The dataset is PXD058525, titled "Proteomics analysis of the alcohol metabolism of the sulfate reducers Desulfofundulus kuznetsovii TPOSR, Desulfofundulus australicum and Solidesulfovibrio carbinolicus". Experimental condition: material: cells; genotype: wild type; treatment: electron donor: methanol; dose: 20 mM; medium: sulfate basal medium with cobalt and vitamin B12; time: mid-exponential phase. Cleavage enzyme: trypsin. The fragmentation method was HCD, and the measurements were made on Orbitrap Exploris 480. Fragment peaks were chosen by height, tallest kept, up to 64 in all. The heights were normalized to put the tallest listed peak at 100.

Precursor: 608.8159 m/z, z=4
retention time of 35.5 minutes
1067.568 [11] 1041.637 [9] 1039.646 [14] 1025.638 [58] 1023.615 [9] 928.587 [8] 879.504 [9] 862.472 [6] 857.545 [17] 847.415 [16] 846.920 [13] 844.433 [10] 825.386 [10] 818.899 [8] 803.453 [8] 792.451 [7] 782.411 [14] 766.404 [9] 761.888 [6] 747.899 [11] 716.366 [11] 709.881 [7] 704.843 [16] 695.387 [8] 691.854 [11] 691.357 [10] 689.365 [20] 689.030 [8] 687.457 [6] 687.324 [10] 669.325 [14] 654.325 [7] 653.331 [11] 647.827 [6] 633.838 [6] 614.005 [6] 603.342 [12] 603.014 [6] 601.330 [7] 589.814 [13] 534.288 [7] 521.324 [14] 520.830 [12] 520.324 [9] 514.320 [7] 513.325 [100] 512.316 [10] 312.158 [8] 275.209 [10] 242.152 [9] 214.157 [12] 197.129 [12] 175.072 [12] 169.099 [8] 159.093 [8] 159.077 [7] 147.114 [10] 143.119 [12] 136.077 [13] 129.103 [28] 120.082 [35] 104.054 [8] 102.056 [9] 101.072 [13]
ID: VGETGYAFILDAQGMALAHPDKK (90%)
Backbone bonds with an ion: 10 of 22
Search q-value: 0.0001
Source protein: Methyl-accepting chemotaxis protein (C3Y92_00515, A0A4P6HF73)
Protein positions: 194-216
Observed mass: 2431.234 Da
Residues the ladder does not order: V1-E3, T4-F8, A12-Q13, G14-M15, A16-L17, A18-D21
Matched peaks:
101.072 Q immonium
102.056 E immonium
104.054 M immonium
120.082 F immonium
129.103 a2
136.077 Y immonium
147.114 y1
275.209 y2
534.288 y10^2+
589.814 y11-NH3^2+
633.838 y12^2+
691.357 y13^2+
691.854 y13^2+ M+1
695.387 y6
716.366 y20^3+
747.899 y14^2+
825.386 b8
862.472 y8-NH3
879.504 y8
1067.568 y10